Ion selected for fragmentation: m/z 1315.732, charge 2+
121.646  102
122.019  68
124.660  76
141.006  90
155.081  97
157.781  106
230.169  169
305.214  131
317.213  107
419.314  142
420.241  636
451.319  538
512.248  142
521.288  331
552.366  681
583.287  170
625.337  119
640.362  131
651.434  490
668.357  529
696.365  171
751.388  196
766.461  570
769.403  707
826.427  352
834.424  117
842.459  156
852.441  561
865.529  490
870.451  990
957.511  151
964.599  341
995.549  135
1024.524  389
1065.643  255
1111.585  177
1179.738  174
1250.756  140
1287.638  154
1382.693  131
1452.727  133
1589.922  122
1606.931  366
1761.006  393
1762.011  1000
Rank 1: [TMTpro]-DTFTTPGPPYALTVVDVTK[TMTpro], 0.99
Elemental formula: C109[13C]14H194N22[15N]4O36
Calculated monoisotopic mass: 2629.4500 Da
Matched intensity: 71%
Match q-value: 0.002
From protein: Titin (Ttn, A2ASS6)
Precursor neutral mass: 2629.449 Da
Stretches of unproven order: P6-G7, P8-A11
Fragment annotation: y1 at 451.319, y2 at 552.366, y3 at 651.434, y4 at 766.461, y5 at 865.529, y6 at 964.599, y7 at 1065.643, y12 at 1606.931, y14 at 1761.006, b1 at 420.241, b2 at 521.288, b3 at 668.357, b4 at 769.403, b5 at 870.451, b7 at 1024.524, b11 at 1452.727, b4-H2O at 751.388, b5-H2O at 852.441, a3 at 640.362, a5 at 842.459, internal-PG at 155.081, internal-PGPPY at 512.248, internal-PGPPYA at 583.287, cleaved tag at 305.214

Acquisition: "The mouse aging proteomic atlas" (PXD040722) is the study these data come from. The analysed material came from Mus musculus. Recorded for this sample: strain: C57BL/6J; genotype: wild type; mixed in run: ages 6, 15, 24 and 30 months. Digest: trypsin. Measured on Orbitrap Fusion Lumos.